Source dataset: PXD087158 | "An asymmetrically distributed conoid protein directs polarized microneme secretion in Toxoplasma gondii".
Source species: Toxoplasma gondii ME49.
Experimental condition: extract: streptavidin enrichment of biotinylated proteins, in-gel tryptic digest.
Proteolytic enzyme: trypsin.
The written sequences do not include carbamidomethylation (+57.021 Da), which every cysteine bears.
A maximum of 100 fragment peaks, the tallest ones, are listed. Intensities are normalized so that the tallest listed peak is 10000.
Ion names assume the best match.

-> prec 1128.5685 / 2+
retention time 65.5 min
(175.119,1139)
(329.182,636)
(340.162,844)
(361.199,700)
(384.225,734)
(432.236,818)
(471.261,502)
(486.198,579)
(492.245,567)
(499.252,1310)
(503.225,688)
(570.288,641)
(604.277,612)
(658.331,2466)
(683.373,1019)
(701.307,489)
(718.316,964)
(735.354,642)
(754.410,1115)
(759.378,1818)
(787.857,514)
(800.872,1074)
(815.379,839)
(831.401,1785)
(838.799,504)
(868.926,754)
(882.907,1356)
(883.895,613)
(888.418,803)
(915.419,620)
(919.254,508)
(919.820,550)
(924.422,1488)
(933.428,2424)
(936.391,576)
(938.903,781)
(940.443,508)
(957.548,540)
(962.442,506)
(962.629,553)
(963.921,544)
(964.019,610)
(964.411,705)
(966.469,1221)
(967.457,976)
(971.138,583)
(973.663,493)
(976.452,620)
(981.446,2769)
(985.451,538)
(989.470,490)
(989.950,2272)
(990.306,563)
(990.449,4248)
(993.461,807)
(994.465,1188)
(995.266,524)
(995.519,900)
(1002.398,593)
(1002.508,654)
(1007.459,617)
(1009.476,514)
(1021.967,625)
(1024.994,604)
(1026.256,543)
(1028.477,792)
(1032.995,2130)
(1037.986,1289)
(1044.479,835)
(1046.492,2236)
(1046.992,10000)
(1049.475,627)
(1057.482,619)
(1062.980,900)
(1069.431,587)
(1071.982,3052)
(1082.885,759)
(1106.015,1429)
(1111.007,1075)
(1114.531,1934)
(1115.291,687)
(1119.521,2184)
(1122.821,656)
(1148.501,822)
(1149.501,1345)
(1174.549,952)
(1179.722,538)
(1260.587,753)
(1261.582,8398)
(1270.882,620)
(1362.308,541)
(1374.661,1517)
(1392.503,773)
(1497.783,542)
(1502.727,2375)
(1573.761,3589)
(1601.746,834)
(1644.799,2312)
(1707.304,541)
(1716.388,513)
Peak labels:
y11 1261.582
y14 1573.761
y5 658.331
y13 1502.727
y15 1644.799
y9 1046.492
y6 759.378
y12 1374.661
b6 499.252
y1 175.119
b9 754.410
b8 683.373
y10 1174.549
y3 432.236
y7 888.418
y9-H2O 1028.477
internal LAAQ 384.225
y2 361.199
internal QLS 329.182
y8 989.470
Interpretation: ALADGALAAQLSQGTETPEAWR (0.99)
Monoisotopic mass: 2255.1182 Da; Precursor mass error: +1.9 ppm; Matched intensity: 30%; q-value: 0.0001; From protein: Myosin F (TGME49_278870, A0A125YRU2); Protein positions: 773-794; Observed mass: 2255.122 Da